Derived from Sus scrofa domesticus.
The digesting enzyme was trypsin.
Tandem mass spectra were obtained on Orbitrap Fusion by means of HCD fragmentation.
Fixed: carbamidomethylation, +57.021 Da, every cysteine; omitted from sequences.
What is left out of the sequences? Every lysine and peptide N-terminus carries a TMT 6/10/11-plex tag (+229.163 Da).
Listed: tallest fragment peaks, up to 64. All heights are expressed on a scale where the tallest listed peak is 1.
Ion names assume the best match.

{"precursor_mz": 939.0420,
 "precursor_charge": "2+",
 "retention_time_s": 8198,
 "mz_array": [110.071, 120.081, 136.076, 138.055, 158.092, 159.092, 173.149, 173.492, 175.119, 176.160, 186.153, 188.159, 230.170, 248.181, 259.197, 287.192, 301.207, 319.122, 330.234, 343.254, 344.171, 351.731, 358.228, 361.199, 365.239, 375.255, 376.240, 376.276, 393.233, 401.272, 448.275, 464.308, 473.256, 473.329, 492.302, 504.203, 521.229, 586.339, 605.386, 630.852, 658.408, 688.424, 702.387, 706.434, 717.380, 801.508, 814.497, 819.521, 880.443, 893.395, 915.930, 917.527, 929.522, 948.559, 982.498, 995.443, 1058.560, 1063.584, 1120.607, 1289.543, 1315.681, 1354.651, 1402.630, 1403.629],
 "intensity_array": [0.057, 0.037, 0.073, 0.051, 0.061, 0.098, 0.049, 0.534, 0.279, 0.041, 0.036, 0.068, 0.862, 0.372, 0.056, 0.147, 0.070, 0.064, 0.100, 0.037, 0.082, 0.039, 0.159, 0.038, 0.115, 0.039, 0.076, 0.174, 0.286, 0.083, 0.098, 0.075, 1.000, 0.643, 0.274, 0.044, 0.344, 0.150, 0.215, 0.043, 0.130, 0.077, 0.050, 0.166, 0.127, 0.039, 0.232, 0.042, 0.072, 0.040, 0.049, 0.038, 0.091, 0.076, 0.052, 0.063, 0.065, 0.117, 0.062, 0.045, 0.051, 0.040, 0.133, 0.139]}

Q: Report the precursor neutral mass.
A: Computed: 1876.069 Da. Method: (m/z − 1.00728) × 2.

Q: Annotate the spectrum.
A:
  376.276 y1+ +K
  473.329 y2+ +P
  658.408 y4+ +GQ
  814.497 y6+ +GV
  929.522 y7+ +N[Deamidated]
  1058.560 y8+ +E
  393.233 b1+ +Y
  492.302 b2+ +V
  605.386 b3+ +L
  706.434 b4+ +T
  819.521 b5+ +I
  948.559 b6+ +E
  1063.584 b7+ +N[Deamidated]
  1120.607 b8+ +G
  688.424 b4-H2O+
  801.508 b5-H2O+
  365.239 a1+
  464.308 a2+
  136.076 Imm-Y
  230.170 whole tag

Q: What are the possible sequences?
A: YVLTIEN[Deamidated]GVGQPK
Probability correct: 0.99

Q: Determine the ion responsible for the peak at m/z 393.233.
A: Ion b1+ is the peak at m/z 393.233: the first residue (Y), charge 1+.